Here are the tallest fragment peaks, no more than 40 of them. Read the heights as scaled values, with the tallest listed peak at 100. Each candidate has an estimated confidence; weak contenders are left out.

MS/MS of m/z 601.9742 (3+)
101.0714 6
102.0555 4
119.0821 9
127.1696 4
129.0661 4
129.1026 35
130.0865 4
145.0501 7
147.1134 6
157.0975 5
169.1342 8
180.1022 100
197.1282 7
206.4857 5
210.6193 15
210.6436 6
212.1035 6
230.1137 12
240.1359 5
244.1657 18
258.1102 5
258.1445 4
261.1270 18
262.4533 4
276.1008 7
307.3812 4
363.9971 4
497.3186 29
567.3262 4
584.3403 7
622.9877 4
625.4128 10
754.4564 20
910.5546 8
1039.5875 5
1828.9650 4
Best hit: IM[Oxidation]TQM[Oxidation]QEGVEKPRPK (99%)
Modified residues: oxidation on M2 and oxidation on M5
Calculated mass: 1802.9019 Da
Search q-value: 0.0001
Protein: Transcription termination/antitermination protein NusG (nusG, Q0K601)
Location: 123-137
Species: Cupriavidus necator
Order taken from the database: I1-M2, T3-Q6, G8-V9, P12-R13
Assignments:
101.07: imm(Q)
102.06: imm(E)
129.10: y1-H2O
130.09: y1-NH3
147.11: y1
197.13: b2-CH4SO
244.17: y2
261.13: b2
497.32: y4
625.41: y5
754.46: y6
910.55: y8
1039.59: y9

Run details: The sample analysed here came from Cupriavidus necator H16. Recorded for this sample: strain: Re2058/pCB113 (derived from H16); material: promoter pull-down eluate from crude protein extract; medium: mineral salts medium with canola oil and urea; treatment: promoter DNA pull-down. The digest was prepared with trypsin. The instrument was Q Exactive HF. The software merged each recognised isotope cluster into one peak at charge 1.